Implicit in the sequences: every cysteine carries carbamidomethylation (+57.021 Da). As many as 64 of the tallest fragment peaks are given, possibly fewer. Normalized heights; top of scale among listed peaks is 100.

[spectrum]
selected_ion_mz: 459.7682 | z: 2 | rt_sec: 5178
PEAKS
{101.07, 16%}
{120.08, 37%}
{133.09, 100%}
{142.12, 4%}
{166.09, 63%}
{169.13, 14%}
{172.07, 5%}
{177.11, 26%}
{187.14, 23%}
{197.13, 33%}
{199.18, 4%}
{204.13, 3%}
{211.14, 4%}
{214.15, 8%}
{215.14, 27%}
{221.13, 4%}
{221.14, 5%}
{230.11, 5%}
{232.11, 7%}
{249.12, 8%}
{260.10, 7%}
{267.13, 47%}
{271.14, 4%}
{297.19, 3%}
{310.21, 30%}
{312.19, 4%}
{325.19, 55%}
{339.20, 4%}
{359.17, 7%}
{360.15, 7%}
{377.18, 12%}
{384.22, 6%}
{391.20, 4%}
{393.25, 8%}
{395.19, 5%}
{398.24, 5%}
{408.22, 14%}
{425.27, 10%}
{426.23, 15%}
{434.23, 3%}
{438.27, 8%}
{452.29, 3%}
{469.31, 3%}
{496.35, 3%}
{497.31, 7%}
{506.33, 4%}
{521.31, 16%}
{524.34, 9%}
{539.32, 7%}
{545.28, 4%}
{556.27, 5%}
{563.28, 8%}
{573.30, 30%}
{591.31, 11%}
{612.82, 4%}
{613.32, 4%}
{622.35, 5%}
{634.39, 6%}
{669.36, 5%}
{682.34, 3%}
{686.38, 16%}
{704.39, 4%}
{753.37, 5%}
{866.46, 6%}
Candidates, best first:
* ITIPVQTF [99%]
Modified residues: none
Theoretical neutral mass: 917.5222 Da
Explained intensity: 59%
Cleavages seen: 6 of 7
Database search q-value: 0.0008
Protein: Glial fibrillary acidic protein (GFAP, P14136)
Taxon: Homo sapiens
Measured neutral mass: 917.522 Da
Stretches of unproven order: I1-T2
Explained peaks: y1 at 166.09 | y2 at 267.13 | y3 at 395.19 | y5 at 591.31 | y6 at 704.39 | b2 at 215.14 | b4 at 425.27 | b5 at 524.34 | y2-H2O at 249.12 | y3-H2O at 377.18 | y5-H2O at 573.30 | y6-H2O at 686.38 | b2-H2O at 197.13 | b3-H2O at 310.21 | b5-H2O at 506.33 | b6-H2O at 634.39 | a2 at 187.14 | a5 at 496.35 | internal-IP at 211.14 | internal-QT at 230.11 | internal-TIP at 312.19 | internal-PVQ at 325.19 | internal-PVQT at 426.23 | internal-IPVQ at 438.27 | imm(Q) at 101.07 | imm(F) at 120.08

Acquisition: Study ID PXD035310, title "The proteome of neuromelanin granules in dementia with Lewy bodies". The origin of the sample is Homo sapiens. Protease: trypsin. Precursors were fragmented using HCD; instrument: Orbitrap Fusion Lumos.